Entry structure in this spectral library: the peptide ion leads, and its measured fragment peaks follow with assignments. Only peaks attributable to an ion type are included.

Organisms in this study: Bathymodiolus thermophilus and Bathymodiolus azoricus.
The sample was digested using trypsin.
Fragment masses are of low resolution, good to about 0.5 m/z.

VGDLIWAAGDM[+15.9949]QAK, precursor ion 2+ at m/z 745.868
- 385.29   70 <b4>
- 470.34   106 <a5>
- 493.18   69 <y4>
- 498.34   211 <b5>
- 601.39   74 <y11-18(2+)>
- 608.27   168 <y5>
- 656.47   70 <a6>
- 665.29   508 <y6>
- 684.44   225 <b6>
- 755.50   121 <b7>
- 807.40   486 <y8>
- 826.47   440 <b8>
- 827.46   99 <b8 13C>
- 865.50   90 <b9-18>
- 993.43   1000 <y9>
- 994.35   399 <y9 13C>
- 1106.59   182 <y10>
- 1145.41   92 <b11>
- 1344.80   76 <b13>
Confidence: 99%

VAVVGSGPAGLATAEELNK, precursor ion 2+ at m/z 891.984
- 270.23   56 <b3>
- 341.38   58 <a4>
- 369.33   60 <b4>
- 374.35   59 <y3>
- 426.35   48 <b5>
- 503.33   93 <y4>
- 552.33   160 <b7-18>
- 570.35   91 <b7>
- 632.37   179 <y5>
- 703.41   192 <y6>
- 704.57   45 <y6 13C>
- 708.11   176 <y15(2+)>
- 720.48   99 <b9-18>
- 738.44   109 <b9>
- 748.61   162 <y16-18(2+)>
- 757.62   1000 <y16(2+)>
- 795.48   57 <b10>
- 804.44   371 <y7>
- 805.51   135 <y7 13C>
- 807.14   342 <y17(2+)>
- 875.52   433 <y8>
- 876.49   174 <y8 13C>
- 882.90   159 <p-18(2+)>
- 908.56   110 <b11>
- 961.66   108 <b12-18>
- 979.66   167 <b12>
- 988.52   147 <y9>
- 989.52   53 <y9 13C>
- 1045.52   394 <y10>
- 1046.51   158 <y10 13C>
- 1062.59   49 <b13-18>
- 1080.62   60 <b13>
- 1133.68   59 <b14-18>
- 1151.71   78 <b14>
- 1213.69   833 <y12>
- 1214.66   335 <y12 13C>
- 1270.70   470 <y13>
- 1271.75   261 <y13 13C>
- 1280.70   70 <b15>
- 1281.78   67 <b15 13C>
- 1357.74   267 <y14>
- 1358.75   154 <y14 13C>
- 1396.71   77 <y15-18>
- 1409.76   69 <b16>
- 1414.75   556 <y15>
- 1415.76   452 <y15 13C>
- 1504.88   46 <b17-18>
- 1513.86   68 <y16>
- 1522.87   96 <b17>
- 1523.99   47 <b17 13C>
Confidence: 99%

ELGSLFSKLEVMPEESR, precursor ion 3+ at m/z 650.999
- 309.33   194 <y5(2+)>
- 374.93   91 <y6(2+)>
- 482.38   35 <b5-18>
- 520.27   56 <y4>
- 593.44   233 <b11-18(2+)>
- 602.49   220 <b11(2+)>
- 609.57   39 <y10(2+)>
- 617.35   1000 <y5>
- 618.42   246 <y5 13C>
- 668.14   189 <b12(2+)>
- 726.62   206 <y12(2+)>
- 748.45   174 <y6>
- 749.46   60 <y6 13C>
- 783.07   99 <y13(2+)>
- 826.75   50 <y14(2+)>
- 847.49   110 <y7>
- 848.47   38 <y7 13C>
- 855.14   197 <y15(2+)>
- 862.54   91 <b8>
- 957.58   31 <b9-18>
- 1086.61   112 <b10-18>
- 1104.63   31 <b10>
- 1185.77   95 <b11-18>
- 1186.68   79 <b11-18 13C>
- 1203.72   29 <b11>
- 1334.74   31 <b12>
Confidence: 99%

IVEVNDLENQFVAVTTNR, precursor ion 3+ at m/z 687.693
- 390.30   257 <y3>
- 491.33   450 <y4>
- 572.28   117 <y5-18>
- 590.29   424 <y5>
- 639.87   257 <y11(2+)>
- 644.35   149 <y6-17>
- 651.49   614 <b11(2+)>
- 661.35   1000 <y6>
- 662.38   178 <y6 13C>
- 670.22   301 <b6>
- 701.05   521 <b12(2+)>
- 736.50   550 <b13(2+)>
- 760.38   243 <y7>
- 836.69   553 <b15(2+)>
- 1026.47   94 <b9>
- 1154.54   129 <b10>
Confidence: 99%

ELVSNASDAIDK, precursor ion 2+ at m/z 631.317
- 215.25   134 <a2>
- 243.24   148 <b2>
- 262.20   246 <y2>
- 324.33   237 <b3-18>
- 342.37   42 <b3>
- 375.41   75 <y3>
- 411.32   83 <b4-18>
- 446.41   126 <y4>
- 510.35   495 <y10(2+)>
- 525.24   69 <b5-18>
- 561.33   143 <y5>
- 596.32   452 <b6-18>
- 614.41   192 <b6>
- 622.58   319 <p-18(2+)>
- 648.41   604 <y6>
- 649.39   147 <y6 13C>
- 683.41   55 <b7-18>
- 719.38   333 <y7>
- 720.54   156 <y7 13C>
- 833.48   328 <y8>
- 834.53   116 <y8 13C>
- 869.49   108 <b9-18>
- 903.50   89 <y9-17>
- 920.46   1000 <y9>
- 921.46   454 <y9 13C>
- 1000.51   47 <b10>
- 1019.53   396 <y10>
- 1020.68   203 <y10 13C>
Confidence: 99%